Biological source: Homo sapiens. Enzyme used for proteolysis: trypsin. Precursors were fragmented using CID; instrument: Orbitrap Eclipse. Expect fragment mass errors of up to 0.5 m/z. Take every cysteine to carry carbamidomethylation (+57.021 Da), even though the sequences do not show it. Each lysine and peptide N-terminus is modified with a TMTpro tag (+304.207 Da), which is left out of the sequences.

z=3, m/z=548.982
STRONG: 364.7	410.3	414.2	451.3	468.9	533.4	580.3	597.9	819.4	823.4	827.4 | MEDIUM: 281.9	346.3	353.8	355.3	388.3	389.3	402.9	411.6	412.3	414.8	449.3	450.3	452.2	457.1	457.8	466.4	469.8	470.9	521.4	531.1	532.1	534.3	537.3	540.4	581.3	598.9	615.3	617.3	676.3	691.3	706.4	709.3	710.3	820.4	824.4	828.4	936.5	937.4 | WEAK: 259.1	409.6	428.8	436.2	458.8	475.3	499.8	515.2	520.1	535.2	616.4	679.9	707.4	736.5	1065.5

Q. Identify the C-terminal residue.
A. That is lysine (K).

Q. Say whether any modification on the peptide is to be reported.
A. No, none.

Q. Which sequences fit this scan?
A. IEEFLEEK, almost certain, 99%

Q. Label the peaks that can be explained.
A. 355.3 is y3++; 412.3 is b4++; 451.3 is y1; 452.2 is y1 13C; 468.9 is b5++; 533.4 is b6++; 580.3 is y2; 581.3 is y2 13C; 597.9 is b7++; 676.3 is b3; 691.3 is y3-H2O; 709.3 is y3; 710.3 is y3 13C; 823.4 is b4; 824.4 is b4 13C; 936.5 is b5; 937.4 is b5 13C; 1065.5 is b6

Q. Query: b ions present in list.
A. b3, b4, b5, b6 and b7.

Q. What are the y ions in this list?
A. y1, y2 and y3.

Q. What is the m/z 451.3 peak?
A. The signal at m/z 451.3 is annotated y1: the last residue (K), charge 1+.

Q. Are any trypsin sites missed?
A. Count: 0.